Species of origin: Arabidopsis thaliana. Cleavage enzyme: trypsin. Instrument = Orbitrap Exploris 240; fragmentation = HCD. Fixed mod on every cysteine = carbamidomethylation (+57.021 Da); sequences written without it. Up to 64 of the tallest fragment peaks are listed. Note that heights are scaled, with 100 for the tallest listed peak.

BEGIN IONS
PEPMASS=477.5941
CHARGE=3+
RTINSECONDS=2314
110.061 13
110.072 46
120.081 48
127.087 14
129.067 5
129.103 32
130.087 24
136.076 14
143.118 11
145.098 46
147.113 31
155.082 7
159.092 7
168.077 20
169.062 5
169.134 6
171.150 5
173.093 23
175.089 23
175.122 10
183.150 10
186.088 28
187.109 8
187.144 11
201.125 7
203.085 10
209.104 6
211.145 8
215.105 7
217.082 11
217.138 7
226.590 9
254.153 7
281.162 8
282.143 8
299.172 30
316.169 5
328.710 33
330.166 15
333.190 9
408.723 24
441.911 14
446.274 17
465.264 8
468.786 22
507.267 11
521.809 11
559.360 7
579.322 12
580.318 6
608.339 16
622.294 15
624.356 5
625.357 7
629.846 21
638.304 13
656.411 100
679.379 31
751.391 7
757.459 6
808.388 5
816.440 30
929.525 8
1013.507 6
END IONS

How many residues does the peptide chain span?
The peptide has 14 residues.

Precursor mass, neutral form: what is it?
1429.760 Da, calculated as (m/z − 1.00728) × 3.

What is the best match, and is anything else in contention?
ATTDLLHAGFTGVK 99%

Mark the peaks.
{"110.072": "imm(H)", "120.081": "imm(F)", "129.103": "y1-H2O", "130.087": "y1-NH3", "145.098": "a2", "147.113": "y1", "155.082": "b2-H2O", "173.093": "b2", "330.166": "internal-TDL", "408.723": "y8++", "465.264": "y9++", "521.809": "y10++", "579.322": "y11++", "608.339": "y6", "629.846": "y12++", "679.379": "y7", "816.440": "y8", "929.525": "y9"}
Looks chimeric with: QGIPLITGR (2+, m/z 477.79): y1 175.122, b2 186.088, b3 299.172, y3 333.190, y4 446.274, y5 559.360, y6 656.411